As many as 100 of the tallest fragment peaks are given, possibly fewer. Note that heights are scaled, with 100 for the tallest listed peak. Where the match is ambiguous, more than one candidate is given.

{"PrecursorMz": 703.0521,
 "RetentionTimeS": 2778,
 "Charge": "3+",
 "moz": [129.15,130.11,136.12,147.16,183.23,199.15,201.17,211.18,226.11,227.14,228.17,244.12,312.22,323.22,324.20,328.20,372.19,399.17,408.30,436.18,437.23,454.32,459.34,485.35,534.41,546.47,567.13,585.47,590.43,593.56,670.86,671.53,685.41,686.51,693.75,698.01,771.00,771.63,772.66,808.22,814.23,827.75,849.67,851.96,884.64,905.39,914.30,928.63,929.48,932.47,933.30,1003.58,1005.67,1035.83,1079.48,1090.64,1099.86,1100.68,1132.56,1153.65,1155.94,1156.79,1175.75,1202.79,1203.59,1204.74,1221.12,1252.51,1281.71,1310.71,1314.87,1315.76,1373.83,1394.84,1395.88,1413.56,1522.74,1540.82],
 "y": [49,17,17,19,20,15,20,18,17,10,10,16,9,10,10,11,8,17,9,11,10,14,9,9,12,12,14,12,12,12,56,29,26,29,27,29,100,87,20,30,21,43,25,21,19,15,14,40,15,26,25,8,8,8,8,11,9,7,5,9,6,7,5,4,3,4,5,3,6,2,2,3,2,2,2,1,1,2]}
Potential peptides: {"ENPLLPEEEEQRAIAKIK": "90%"}
Modified residues: none | Chemical formula: C92H155N25O31 | Calculated monoisotopic mass: 2106.1321 Da | Cleavages seen: 7 of 17 | Organism: Homo sapiens
Peaks accounted for:
147.16  y1
459.34  y4
593.56  y10++
1314.87  y11
1540.82  y13
771.00  y13++
827.75  y14++
932.47  y16++
244.12  b2
454.32  b4
567.13  b5
129.15  y1-H2O
226.11  b2-H2O
323.22  b3-H2O
436.18  b4-H2O
905.39  b8-NH3

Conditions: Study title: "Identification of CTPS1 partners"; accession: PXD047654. The material is from Homo sapiens. Experimental condition: strain: HEK293T; material: cells; extract: GFP-Trap immunoprecipitate, on-bead tryptic digest. The protease here was trypsin. The spectra come from Orbitrap Fusion, and fragmentation was by HCD. Fragment masses are of low resolution, good to about 0.5 m/z.